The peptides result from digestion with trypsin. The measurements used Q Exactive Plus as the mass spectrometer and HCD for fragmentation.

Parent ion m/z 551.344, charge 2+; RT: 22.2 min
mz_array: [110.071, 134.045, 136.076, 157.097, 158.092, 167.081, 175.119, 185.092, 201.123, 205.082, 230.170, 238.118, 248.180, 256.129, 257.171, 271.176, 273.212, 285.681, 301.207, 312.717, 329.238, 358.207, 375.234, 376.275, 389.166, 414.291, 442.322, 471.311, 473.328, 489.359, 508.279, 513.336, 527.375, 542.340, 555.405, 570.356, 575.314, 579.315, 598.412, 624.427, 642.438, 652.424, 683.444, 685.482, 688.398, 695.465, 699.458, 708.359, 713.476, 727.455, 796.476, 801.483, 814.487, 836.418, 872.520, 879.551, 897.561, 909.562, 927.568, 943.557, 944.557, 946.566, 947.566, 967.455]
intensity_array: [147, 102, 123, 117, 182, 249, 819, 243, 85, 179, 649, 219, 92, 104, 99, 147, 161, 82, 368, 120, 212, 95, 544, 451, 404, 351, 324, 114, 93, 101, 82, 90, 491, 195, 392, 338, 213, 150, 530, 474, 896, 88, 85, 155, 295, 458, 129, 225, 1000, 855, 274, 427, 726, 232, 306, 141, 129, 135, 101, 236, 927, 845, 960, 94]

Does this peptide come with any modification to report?
Yes, it is modified: a TMT 6/10/11-plex tag on the N-terminus.

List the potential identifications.
1) (+229.16)-ALLAESLR: 0.99

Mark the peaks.
175.119: y(1) +R, 375.234: y(3) +SL, 575.314: y(5) +AE, 688.398: y(6) +L, 801.483: y(7) +L, 301.207: b(1) +(+229.16)-A, 414.291: b(2) +L, 527.375: b(3) +L, 598.412: b(4) +A, 727.455: b(5) +E, 814.487: b(6) +S, 927.568: b(7) +L, 158.092: y(1)-NH3, 271.176: y(2)-NH3, 358.207: y(3)-NH3, 796.476: b(6)-H2O, 909.562: b(7)-H2O, 273.212: a(1), 699.458: a(5), 542.340: prec-H2O++, 230.170: whole tag
Apparently also in the isolation window: (+229.16)-MFAEQMIGHK(+229.16) (3+), giving 376.275: y(1), 508.279: b(2), 513.336: y(2), 570.356: y(3), 579.315: b(3), 683.444: y(4), 708.359: b(4), 836.418: b(5), 967.455: b(6)